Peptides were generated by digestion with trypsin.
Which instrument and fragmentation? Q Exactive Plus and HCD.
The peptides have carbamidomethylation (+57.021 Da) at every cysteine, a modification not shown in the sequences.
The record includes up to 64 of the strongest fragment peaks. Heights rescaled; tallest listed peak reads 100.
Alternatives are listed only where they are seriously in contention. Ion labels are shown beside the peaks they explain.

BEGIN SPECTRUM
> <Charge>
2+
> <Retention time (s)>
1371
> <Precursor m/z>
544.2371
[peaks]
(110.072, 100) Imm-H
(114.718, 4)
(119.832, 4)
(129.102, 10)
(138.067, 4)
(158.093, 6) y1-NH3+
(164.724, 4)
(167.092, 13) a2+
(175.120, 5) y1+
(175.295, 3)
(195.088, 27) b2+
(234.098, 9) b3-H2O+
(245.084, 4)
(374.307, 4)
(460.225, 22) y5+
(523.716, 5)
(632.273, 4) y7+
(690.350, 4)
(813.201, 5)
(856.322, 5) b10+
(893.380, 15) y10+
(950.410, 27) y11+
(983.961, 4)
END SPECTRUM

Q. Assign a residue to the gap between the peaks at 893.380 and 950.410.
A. Gap 57.030: glycine (G), residue mass 57.021.

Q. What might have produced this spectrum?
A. HGGGFGDNGGGR [0.99]